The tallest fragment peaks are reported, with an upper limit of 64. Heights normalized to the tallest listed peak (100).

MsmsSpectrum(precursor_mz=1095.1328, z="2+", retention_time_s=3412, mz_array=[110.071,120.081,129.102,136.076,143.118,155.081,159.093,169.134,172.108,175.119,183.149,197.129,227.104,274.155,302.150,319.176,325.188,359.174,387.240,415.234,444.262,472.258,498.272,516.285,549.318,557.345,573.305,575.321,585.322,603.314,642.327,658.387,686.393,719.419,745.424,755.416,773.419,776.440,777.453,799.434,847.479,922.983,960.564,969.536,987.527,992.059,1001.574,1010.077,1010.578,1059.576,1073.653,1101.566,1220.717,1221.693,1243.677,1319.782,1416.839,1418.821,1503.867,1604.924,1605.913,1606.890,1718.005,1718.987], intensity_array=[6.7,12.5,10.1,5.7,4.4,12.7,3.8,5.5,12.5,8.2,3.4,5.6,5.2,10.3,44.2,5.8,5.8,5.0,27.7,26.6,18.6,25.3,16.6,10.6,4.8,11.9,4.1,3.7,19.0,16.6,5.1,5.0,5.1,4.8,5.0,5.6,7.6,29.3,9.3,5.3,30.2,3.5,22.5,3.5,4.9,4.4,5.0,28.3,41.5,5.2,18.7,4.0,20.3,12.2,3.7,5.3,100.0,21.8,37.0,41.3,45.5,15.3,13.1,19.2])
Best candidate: GLPGFITSPVFLLAGGLFQVR (0.99)
Formula: C106H165N25O25
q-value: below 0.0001
From protein: Uncharacterized protein (Amuc_1828, B2UN35)
Residues: 1001-1021
Taxon: Akkermansia muciniphila
Measured neutral mass: 2188.251 Da
Residues the ladder does not order: G1-L2, P3-G4, G16-L17, F18-V20
Fragment annotation:
120.081	immonium F
143.118	a2
155.081	int(PG)
169.134	int(PV-CO)
175.119	y1
197.129	int(PV)
302.150	int(PGF)
325.188	b4
415.234	int(LPGF)
444.262	a5
472.258	b5
516.285	int(PGFIT)
549.318	y4
603.314	int(PGFITS)
686.393	b7
719.419	y6
745.424	a8
755.416	b8-H2O
773.419	b8
776.440	y7
847.479	y8
960.564	y9
969.536	b10
1001.574	y19-NH3^2+
1010.077	y19^2+
1010.578	y19^2+ 13C
1073.653	y10
1220.717	y11
1319.782	y12
1416.839	y13
1503.867	y14
1604.924	y15
1718.005	y16

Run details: Material from Akkermansia muciniphila ATCC BAA-835 was analysed. Sample details: strain: MucT (ATCC BAA-835); material: cells; medium: basal medium; treatment: vehicle control; time: 12 h. The protease here was trypsin. Run on Orbitrap Exploris 480, fragmented with HCD.